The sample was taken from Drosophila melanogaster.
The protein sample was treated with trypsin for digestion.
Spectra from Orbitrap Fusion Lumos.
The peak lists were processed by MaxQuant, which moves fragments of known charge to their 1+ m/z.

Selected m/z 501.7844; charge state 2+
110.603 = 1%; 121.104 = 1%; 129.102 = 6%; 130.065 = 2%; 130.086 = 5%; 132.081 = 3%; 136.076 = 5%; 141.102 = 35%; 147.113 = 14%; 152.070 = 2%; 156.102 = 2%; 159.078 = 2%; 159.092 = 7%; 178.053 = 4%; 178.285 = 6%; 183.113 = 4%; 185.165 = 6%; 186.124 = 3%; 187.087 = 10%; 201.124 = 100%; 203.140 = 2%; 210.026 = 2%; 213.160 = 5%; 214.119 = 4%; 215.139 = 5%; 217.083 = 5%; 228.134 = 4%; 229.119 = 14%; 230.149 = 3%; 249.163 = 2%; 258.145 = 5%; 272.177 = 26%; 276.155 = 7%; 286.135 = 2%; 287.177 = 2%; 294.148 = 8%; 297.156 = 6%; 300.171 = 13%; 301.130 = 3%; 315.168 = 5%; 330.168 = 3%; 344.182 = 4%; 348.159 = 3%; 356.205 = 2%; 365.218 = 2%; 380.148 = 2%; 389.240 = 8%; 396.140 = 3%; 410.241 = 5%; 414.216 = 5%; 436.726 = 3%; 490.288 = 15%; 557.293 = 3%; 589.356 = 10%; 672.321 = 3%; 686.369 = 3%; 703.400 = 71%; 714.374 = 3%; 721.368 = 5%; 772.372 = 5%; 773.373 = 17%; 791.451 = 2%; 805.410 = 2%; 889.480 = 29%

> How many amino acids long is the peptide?
8 residues in total.

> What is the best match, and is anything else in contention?
1. LWNVTLEK [99%]

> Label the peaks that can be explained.
147.113 → y1
276.155 → y2
389.240 → y3
490.288 → y4
589.356 → y5
703.400 → y6
889.480 → y7
300.171 → b2
414.216 → b3
129.102 → y1-H2O
130.086 → y1-NH3
258.145 → y2-H2O
686.369 → y6-NH3
436.726 → y7-NH3 2+
272.177 → a2
183.113 → int VT-H2O
186.124 → int NV-CO
201.124 → int VT
214.119 → int NV
215.139 → int TL
297.156 → int NVT-H2O
301.130 → int WN
315.168 → int NVT
344.182 → int TLE
159.092 → W immonium

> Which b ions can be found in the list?
b2 and b3.

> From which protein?
Galectin (galectin, Q9VPI6), residues 476 to 483 (other genes whose proteins hold it: 1).